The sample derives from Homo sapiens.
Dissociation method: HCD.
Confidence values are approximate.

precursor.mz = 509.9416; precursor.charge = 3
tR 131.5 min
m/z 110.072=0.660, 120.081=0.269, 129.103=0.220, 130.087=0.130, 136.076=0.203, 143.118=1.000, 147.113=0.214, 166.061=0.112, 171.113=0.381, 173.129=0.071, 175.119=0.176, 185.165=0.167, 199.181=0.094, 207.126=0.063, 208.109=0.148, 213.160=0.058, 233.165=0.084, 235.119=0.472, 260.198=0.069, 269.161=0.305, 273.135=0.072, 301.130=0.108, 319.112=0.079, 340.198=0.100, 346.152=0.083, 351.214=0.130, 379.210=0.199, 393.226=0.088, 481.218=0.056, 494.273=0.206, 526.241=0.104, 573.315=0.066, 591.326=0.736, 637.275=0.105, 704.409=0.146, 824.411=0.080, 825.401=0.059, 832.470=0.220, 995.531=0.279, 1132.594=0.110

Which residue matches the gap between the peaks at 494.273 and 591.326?
A difference of 97.053 is observed; it matches proline (P), residue mass 97.053.

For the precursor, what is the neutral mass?
Evaluating 3 × (m/z − 1.00728) gives 1526.803 Da.

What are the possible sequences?
AVQPHYQLPTAFR
Confidence: confident, 99%

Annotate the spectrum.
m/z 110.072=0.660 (imm H), 120.081=0.269 (imm F), 129.103=0.220 (?), 130.087=0.130 (?), 136.076=0.203 (imm Y), 143.118=1.000 (a2), 147.113=0.214 (?), 166.061=0.112 (?), 171.113=0.381 (b2), 173.129=0.071 (?), 175.119=0.176 (y1), 185.165=0.167 (?), 199.181=0.094 (?), 207.126=0.063 (int PH-28), 208.109=0.148 (?), 213.160=0.058 (?), 233.165=0.084 (?), 235.119=0.472 (int PH), 260.198=0.069 (?), 269.161=0.305 (?), 273.135=0.072 (int HY-28), 301.130=0.108 (int HY), 319.112=0.079 (?), 340.198=0.100 (?), 346.152=0.083 (?), 351.214=0.130 (?), 379.210=0.199 (?), 393.226=0.088 (y3), 481.218=0.056 (?), 494.273=0.206 (y4), 526.241=0.104 (int QPHY), 573.315=0.066 (y5-18), 591.326=0.736 (y5), 637.275=0.105 (?), 704.409=0.146 (y6), 824.411=0.080 (b7), 825.401=0.059 (?), 832.470=0.220 (y7), 995.531=0.279 (y8), 1132.594=0.110 (y9)